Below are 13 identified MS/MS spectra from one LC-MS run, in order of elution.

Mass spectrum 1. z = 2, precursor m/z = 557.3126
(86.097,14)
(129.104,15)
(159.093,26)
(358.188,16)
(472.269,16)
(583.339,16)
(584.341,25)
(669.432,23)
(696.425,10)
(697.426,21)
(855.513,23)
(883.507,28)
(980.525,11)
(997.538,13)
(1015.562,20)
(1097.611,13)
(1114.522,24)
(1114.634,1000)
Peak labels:
159.093 imm(W)
583.339 b5
358.188 b3
86.097 imm(L/I)
696.425 b6
Candidate: RSNPKIWNV
Chance of being right: 90%
Mass error: +1.4 ppm; Precursor neutral mass: 1112.611 Da

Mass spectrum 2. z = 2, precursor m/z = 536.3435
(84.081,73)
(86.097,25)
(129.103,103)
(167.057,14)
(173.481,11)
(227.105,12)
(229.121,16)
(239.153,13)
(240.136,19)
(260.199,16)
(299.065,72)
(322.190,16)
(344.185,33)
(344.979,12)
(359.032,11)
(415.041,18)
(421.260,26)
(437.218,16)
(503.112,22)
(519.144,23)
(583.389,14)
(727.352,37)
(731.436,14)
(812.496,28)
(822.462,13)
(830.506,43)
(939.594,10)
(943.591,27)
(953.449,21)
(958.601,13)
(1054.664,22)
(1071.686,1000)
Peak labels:
1071.686 prec
84.081 imm(K-NH3)
830.506 y7
812.496 b7
943.591 y8
86.097 imm(L/I)
260.199 y2
583.389 b5
731.436 y6
Candidate: KLVELTQKL
Chance of being right: 90%
Mass error: +2.3 ppm; Precursor neutral mass: 1070.672 Da

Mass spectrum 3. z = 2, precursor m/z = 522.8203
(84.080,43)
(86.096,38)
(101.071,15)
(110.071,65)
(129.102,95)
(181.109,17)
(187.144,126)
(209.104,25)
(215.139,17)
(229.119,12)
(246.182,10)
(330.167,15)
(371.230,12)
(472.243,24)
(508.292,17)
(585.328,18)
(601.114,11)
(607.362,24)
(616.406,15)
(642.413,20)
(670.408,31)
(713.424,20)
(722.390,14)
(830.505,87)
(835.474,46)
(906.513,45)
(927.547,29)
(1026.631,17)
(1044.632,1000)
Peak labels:
1044.632 prec
187.144 a2
830.505 y7
84.080 imm(K-NH3)
86.096 imm(L/I)
927.547 b8
215.139 b2
616.406 y5
330.167 b3
246.182 y2
Candidate: TIDVKELKV
Chance of being right: 99%
Mass error: +3.2 ppm; Precursor neutral mass: 1043.626 Da

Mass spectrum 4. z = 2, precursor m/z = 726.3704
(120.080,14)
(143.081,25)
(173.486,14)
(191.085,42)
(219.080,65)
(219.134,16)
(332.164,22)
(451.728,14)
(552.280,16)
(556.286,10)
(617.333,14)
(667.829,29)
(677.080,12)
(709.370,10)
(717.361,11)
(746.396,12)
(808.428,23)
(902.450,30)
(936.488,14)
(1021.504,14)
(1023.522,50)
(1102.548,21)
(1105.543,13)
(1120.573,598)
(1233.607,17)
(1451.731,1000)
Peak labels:
1451.731 prec
1120.573 y10
219.080 b2
1023.522 y9
191.085 a2
667.829 b12 2+
808.428 y7
332.164 b3
1233.607 b11
219.134 y2
552.280 y10-NH3 2+
617.333 y11 2+
120.080 imm(F)
936.488 y8
1105.543 b10
717.361 prec-H2O 2+
556.286 internal-PSQSR
Candidate: SMIPSQSRAFQTV
Chance of being right: 99%
Mass error: +1.7 ppm; Precursor neutral mass: 1450.726 Da

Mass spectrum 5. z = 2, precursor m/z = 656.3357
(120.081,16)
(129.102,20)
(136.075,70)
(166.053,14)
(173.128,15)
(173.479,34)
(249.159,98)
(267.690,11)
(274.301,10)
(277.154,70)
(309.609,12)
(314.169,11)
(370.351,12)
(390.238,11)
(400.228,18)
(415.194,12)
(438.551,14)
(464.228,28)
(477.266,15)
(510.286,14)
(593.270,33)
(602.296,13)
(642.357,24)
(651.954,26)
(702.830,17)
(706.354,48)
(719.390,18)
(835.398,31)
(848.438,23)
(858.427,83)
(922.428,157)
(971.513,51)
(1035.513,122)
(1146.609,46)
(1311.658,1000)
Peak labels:
1311.658 prec
922.428 y8
1035.513 y9
249.159 a2
858.427 y8-CH4SO
136.075 imm(Y)
277.154 b2
971.513 y9-CH4SO
706.354 y6
1146.609 b10
593.270 y5
835.398 y7
464.228 y4
642.357 y6-CH4SO
848.438 b7
719.390 b6
400.228 y4-CH4SO
477.266 b4
166.053 y1
314.169 internal-LEA
390.238 b3
Candidate: YLISELEAARM(ox)
Chance of being right: 99%
Mass error: +2.1 ppm; Precursor neutral mass: 1310.657 Da

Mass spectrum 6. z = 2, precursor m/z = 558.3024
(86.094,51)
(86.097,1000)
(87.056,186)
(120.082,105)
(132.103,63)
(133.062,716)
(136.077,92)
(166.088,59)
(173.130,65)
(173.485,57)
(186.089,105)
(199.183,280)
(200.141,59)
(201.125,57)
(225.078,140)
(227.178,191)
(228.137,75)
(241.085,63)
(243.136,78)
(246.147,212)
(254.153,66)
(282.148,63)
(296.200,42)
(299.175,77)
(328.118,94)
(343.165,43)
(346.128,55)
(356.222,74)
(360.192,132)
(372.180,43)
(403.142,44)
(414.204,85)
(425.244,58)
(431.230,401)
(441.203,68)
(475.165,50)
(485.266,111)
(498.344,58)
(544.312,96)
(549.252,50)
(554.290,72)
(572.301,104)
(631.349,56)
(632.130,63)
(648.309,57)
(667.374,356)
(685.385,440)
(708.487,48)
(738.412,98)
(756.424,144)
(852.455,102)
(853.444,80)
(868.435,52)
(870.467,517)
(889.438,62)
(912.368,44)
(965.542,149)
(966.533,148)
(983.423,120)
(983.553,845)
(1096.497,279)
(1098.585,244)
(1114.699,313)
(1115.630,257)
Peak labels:
86.097 imm(L/I)
983.553 b9
133.062 y1
870.467 b8
685.385 b6
431.230 y4
667.374 b6-H2O
199.183 a2
246.147 y2
227.178 b2
87.056 imm(N)
965.542 b9-H2O
966.533 b9-NH3
756.424 b7
360.192 y3
485.266 b4
186.089 internal-AN
572.301 b5
852.455 b8-H2O
738.412 b7-H2O
544.312 y5
328.118 internal-EES-H2O
414.204 y4-NH3
853.444 b8-NH3
243.136 internal-LE
299.175 internal-IAN
228.137 y2-H2O
356.222 b3
554.290 b5-H2O
173.130 internal-SI-CO
889.438 y8
201.125 internal-SI
631.349 y6
346.128 internal-EES
372.180 internal-LEE
343.165 y3-NH3
Candidate: LLEESIANLN
Chance of being right: 99%
Mass error: +2.9 ppm; Precursor neutral mass: 1114.590 Da

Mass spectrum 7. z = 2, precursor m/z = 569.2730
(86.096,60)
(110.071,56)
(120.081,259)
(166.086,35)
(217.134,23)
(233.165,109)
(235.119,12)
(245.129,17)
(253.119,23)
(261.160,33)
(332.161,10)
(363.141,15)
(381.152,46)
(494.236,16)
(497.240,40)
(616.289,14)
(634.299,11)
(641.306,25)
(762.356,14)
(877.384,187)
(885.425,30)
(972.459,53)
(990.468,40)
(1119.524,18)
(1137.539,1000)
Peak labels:
1137.539 prec
120.081 imm(F)
877.384 y7
233.165 a2
86.096 imm(L/I)
110.071 imm(H)
972.459 b8
381.152 internal-DQH
990.468 y8
497.240 y4
166.086 y1
261.160 b2
885.425 b7
641.306 b5
253.119 y2
217.134 internal-PF-CO
245.129 internal-PF
494.236 internal-LDQH
762.356 y6
616.289 y5-H2O
235.119 internal-HP
634.299 y5
332.161 internal-PFS
Candidate: FLDQHPFSF
Chance of being right: 99%
Mass error: +2.1 ppm; Precursor neutral mass: 1136.531 Da

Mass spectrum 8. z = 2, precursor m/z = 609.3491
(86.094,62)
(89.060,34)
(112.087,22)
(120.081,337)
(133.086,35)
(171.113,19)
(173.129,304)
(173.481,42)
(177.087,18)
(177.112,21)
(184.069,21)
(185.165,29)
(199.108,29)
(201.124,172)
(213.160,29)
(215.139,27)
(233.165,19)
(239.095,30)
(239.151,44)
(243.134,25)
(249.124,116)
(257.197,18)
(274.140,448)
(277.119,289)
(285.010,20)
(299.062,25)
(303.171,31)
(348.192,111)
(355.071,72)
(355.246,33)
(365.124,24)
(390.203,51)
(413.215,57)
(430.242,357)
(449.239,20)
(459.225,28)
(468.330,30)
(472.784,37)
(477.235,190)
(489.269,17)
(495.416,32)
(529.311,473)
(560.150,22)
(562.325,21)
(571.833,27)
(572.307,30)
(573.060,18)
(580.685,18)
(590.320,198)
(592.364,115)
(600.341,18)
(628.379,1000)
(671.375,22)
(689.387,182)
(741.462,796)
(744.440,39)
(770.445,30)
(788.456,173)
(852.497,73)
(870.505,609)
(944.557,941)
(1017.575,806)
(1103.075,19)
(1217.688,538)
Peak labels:
628.379 y6
944.557 b8
1017.575 y9
741.462 y7
870.505 y8
1217.688 prec
529.311 y5
274.140 y3
430.242 y4
120.081 imm(F)
173.129 a2
277.119 internal-FE
590.320 b5
477.235 b4
689.387 b6
788.456 b7
201.124 b2
249.124 internal-FE-CO
348.192 b3
852.497 y8-H2O
86.094 imm(L/I)
413.215 y4-NH3
390.203 internal-LFE
472.784 b8 2+
355.246 internal-VVR
468.330 internal-IVVR
770.445 b7-H2O
572.307 b5-H2O
185.165 internal-IV-CO
213.160 internal-IV
199.108 internal-PT
459.225 b4-H2O
215.139 internal-EI-CO
571.833 b10 2+
243.134 internal-EI
671.375 b6-H2O
112.087 imm(R-NH3)
562.325 a5
449.239 a4
171.113 internal-PT-CO
600.341 prec-H2O 2+
177.087 y2
489.269 internal-FEIV
Candidate: SLFEIVVRPTG
Chance of being right: 99%
Mass error: +1.7 ppm; Precursor neutral mass: 1216.684 Da

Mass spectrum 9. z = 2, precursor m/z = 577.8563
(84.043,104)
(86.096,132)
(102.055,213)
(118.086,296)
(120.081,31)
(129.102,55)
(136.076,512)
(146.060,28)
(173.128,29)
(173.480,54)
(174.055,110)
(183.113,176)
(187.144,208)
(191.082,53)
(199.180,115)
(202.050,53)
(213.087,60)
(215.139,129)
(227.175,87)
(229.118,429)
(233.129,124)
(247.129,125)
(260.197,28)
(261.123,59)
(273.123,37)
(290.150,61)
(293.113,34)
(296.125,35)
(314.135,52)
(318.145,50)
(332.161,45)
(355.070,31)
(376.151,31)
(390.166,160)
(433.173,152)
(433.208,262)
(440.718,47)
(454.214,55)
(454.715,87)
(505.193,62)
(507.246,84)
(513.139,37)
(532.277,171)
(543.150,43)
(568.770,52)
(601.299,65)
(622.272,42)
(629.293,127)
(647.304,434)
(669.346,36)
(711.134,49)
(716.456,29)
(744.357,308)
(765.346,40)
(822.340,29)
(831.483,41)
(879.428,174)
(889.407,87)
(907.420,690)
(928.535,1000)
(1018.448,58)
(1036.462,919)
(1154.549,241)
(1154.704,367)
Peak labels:
928.535 y8
1154.704 prec
102.055 imm(E)
86.096 imm(L/I)
199.180 a2
84.043 imm(E-H2O)
227.175 b2
831.483 y7
716.456 y6
260.197 y2
Candidate: LLPDTILEKL
Chance of being right: 90%
Mass error: +1.9 ppm; Precursor neutral mass: 1153.698 Da

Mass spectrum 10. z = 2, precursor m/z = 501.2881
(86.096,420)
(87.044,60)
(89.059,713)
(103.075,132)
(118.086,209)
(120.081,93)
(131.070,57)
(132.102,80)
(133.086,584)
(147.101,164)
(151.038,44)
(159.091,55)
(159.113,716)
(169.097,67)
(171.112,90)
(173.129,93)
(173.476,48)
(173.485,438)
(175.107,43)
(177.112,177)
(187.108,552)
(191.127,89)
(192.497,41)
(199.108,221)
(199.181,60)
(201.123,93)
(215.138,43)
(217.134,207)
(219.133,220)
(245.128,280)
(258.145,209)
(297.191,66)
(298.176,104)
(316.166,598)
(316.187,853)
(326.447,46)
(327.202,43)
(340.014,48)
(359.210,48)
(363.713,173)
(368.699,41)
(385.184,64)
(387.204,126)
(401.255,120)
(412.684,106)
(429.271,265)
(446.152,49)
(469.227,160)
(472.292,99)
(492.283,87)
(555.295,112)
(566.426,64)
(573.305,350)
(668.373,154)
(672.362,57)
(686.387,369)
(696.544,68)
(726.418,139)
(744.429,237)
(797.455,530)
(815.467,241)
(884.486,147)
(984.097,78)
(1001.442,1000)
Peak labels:
316.187 y3
159.113 a2
316.166 internal-APF
187.108 b2
797.455 y8-H2O
86.096 imm(L/I)
686.387 b7
573.305 b6
245.128 internal-PF
429.271 y4
815.467 y8
744.429 y7
199.108 internal-PT
219.133 y2
258.145 b3
118.086 y1
217.134 internal-PF-CO
668.373 b7-H2O
884.486 b9
726.418 y7-H2O
387.204 internal-APFA
555.295 b6-H2O
298.176 y3-H2O
201.123 y2-H2O
120.081 imm(F)
171.112 internal-VA
492.283 prec-H2O 2+
169.097 b2-H2O
Candidate: SVAPFALPTV
Chance of being right: 99%
Mass error: +2.3 ppm; Precursor neutral mass: 1000.562 Da

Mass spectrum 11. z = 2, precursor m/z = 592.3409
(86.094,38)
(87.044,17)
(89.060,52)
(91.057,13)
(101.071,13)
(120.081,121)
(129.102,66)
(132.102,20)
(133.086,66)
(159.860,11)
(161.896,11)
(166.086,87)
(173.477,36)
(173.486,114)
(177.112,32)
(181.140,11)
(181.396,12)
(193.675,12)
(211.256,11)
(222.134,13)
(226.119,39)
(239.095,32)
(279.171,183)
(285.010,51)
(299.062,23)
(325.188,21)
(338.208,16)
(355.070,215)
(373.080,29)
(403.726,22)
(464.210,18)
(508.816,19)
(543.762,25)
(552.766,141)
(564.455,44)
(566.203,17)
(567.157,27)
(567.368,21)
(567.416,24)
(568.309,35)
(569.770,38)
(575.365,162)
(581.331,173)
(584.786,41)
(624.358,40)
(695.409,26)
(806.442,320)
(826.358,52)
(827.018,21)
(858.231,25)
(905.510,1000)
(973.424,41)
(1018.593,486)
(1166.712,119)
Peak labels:
905.510 b8
1018.593 b9
806.442 b7
279.171 y2
581.331 b5
120.081 imm(F)
166.086 y1
226.119 internal-PQ
403.726 b7 2+
325.188 internal-PQV
338.208 b3
101.071 imm(Q)
Candidate: (pyro)-QLLKDPQVLF
Chance of being right: 99%
Mass error: +2.0 ppm; Precursor neutral mass: 1182.667 Da

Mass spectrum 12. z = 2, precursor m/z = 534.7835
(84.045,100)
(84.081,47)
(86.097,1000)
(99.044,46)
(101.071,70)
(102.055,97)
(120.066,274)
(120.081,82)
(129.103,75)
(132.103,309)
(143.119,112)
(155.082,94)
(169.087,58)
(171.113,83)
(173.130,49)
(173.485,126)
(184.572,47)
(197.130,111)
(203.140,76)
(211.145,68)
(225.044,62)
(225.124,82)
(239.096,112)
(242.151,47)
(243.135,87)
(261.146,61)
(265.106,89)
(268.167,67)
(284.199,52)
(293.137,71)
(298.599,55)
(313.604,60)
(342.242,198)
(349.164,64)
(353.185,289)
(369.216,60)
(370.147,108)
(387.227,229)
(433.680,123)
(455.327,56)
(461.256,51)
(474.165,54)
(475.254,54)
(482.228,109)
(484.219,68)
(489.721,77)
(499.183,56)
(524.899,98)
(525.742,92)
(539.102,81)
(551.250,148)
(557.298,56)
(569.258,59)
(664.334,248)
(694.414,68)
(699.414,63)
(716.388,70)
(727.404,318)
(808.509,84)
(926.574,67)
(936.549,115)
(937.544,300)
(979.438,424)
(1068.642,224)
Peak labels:
86.097 imm(L/I)
353.185 b3
120.066 y1
664.334 b6-H2O
387.227 y4
551.250 b5-H2O
197.130 a2
482.228 b4
84.045 a1
102.055 y1-H2O
225.124 b2
716.388 y7
101.071 imm(Q)
268.167 internal-LPG
369.216 y4-H2O
569.258 b5
Candidate: (pyro)-QLQESLPGLT
Chance of being right: 99%
Mass error: +2.4 ppm; Precursor neutral mass: 1067.552 Da

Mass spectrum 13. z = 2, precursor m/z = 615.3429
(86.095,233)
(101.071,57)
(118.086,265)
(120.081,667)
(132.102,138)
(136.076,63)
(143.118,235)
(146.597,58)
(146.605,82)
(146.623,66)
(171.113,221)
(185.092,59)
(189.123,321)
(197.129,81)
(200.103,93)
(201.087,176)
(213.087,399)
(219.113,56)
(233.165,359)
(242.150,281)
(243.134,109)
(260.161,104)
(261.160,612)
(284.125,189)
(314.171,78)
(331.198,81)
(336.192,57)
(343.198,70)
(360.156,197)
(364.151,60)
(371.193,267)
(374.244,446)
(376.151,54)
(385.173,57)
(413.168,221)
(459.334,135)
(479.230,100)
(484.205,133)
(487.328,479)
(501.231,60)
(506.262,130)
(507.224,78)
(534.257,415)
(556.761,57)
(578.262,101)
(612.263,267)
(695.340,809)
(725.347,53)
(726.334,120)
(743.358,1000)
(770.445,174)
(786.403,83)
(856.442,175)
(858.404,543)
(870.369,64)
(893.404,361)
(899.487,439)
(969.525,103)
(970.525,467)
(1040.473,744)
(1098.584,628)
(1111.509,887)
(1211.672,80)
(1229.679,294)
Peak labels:
743.358 y7
120.081 imm(F)
1098.584 b10
261.160 b2
487.328 b4
970.525 b9
374.244 b3
899.487 b8
213.087 internal-PD
233.165 a2
1229.679 prec
612.263 internal-PDAEAQ
86.095 imm(L/I)
413.168 internal-PDAE
284.125 internal-PDA
201.087 internal-AE
856.442 y8
770.445 b7
132.102 y1
459.334 a4
484.205 internal-PDAEA
726.334 y7-NH3
243.134 y2-NH3
260.161 y2
969.525 y9
200.103 internal-AQ
331.198 y3
314.171 y3-NH3
185.092 internal-PD-CO
101.071 imm(Q)
725.347 y7-H2O
Candidate: FLLLPDAEAQL
Chance of being right: 99%
Mass error: +0.7 ppm; Precursor neutral mass: 1228.671 Da
Likely also present: GLAEYPDFFAV, charge 2, m/z 614.80; its peaks: y1 118.086, b2 171.113, y2 189.123, b3 242.150, y3 336.192, b4 371.193, b5 534.257, y6 695.340, y7 858.404, b8 893.404, b9 1040.473, b10 1111.509

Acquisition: organism=Homo sapiens. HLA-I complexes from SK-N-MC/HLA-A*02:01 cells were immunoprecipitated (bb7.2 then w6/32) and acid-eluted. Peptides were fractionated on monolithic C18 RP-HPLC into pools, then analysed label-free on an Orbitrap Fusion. Sample details: run type: fraction series; strain: SK-N-MC expressing HLA-A*02:01; material: cells; health: Ewing sarcoma; treatment: untreated; extract: HLA class I peptides (bb7.2 immunoprecipitation); fraction: 10. The analysis was done without digesting the sample with a protease. The mass spectrometer used for acquisition was Orbitrap Fusion.